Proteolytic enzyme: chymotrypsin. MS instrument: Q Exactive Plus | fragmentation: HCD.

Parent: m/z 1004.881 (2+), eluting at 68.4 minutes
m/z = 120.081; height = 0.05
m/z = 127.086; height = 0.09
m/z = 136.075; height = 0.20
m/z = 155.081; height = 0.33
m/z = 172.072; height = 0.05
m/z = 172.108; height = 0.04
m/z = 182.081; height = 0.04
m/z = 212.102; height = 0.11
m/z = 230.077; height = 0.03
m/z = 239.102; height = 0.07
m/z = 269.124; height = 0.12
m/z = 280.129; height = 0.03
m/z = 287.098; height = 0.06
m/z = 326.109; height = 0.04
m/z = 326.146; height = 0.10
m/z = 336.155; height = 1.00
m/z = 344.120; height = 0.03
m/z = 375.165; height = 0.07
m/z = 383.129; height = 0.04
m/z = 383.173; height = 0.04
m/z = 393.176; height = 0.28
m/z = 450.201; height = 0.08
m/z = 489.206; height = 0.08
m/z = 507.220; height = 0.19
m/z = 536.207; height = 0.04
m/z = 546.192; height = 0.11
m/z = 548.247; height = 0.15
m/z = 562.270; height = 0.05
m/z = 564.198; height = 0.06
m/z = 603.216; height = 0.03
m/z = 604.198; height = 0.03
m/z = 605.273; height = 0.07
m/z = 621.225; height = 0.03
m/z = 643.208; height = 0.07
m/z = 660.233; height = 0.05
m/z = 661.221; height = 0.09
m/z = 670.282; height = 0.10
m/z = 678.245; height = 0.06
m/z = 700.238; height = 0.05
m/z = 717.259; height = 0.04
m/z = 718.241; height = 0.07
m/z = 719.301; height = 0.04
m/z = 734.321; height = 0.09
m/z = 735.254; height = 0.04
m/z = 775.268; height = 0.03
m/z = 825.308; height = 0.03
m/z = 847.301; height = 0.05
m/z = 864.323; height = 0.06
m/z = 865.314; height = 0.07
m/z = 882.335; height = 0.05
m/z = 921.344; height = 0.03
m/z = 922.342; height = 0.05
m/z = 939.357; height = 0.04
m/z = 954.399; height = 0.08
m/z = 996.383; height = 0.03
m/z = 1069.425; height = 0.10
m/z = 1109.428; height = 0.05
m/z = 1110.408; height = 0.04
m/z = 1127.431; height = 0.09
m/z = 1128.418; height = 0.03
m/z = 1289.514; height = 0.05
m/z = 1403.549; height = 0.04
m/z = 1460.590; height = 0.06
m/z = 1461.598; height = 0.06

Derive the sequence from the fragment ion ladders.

At charge 2+, a precursor m/z of 1004.881 gives a neutral mass of 2007.747 Da.

Series: y; read from: C-terminus; start: water plus a proton (19.018):
y1 182.081: +163.063 = Y
y2 239.102: +57.021 = G
y3 336.155: +97.053 = P
y4 393.176: +57.021 = G
y5 450.201: +57.025 = G
y6 507.220: +57.019 = G
y7 670.282: +163.062 = Y
y 1127.431: +457.149 = a gap that this step does not resolve
Whole peptide (MH+) minus the last y ion: 881.32 = a gap that this step does not resolve

b ladder, read from the N-terminal end, beginning with a proton (1.007):
b 172.072: +171.065 = possibly G + N
b 287.098: +115.026 = D
b 344.120: +57.022 = G
b 564.198: +220.078 = possibly G + Y
b 678.245: +114.047 = N
b 882.335: +204.090 = possibly F + G
b 939.357: +57.022 = G
b 996.383: +57.026 = G

The complement of y 670.282 lies 343.10 from b 996.383: a gap that this step does not resolve

These steps get as far as {171.065}DG{220.078}N{204.090}GG{343.10}YGGGPGY, leaving the gaps open.

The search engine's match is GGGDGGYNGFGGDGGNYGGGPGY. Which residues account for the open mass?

- GGG: calculated 171.064, observed 171.065
- GY: calculated 220.085, observed 220.078
- GF: calculated 204.090, observed 204.090
- DGGN: calculated 343.113, observed 343.10
Total: 2007.762 Da calculated, 2007.747 Da from the precursor.

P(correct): 90%
Matched peaks: 182.08 (y(1)); 239.10 (y(2)); 336.16 (y(3)); 393.18 (y(4)); 450.20 (y(5)); 507.22 (y(6)); 670.28 (y(7)); 1127.43 (y(13)); 172.07 (b(3)); 287.10 (b(4)); 344.12 (b(5)); 564.20 (b(7)); 678.25 (b(8)); 882.34 (b(10)); 939.36 (b(11)); 996.38 (b(12)); 375.17 (y(4)-H2O); 1109.43 (y(13)-H2O); 1110.41 (y(13)-NH3); 326.11 (b(5)-H2O); 383.13 (b(6)-H2O); 546.19 (b(7)-H2O); 660.23 (b(8)-H2O); 661.22 (b(8)-NH3); 717.26 (b(9)-H2O); 718.24 (b(9)-NH3); 864.32 (b(10)-H2O); 865.31 (b(10)-NH3); 921.34 (b(11)-H2O); 536.21 (a(7)); 127.09 (internal-GP-CO); 155.08 (internal-GP); 212.10 (internal-GGP); 230.08 (internal-GGD); 269.12 (internal-GGGP); 120.08 (immonium F); 136.08 (immonium Y)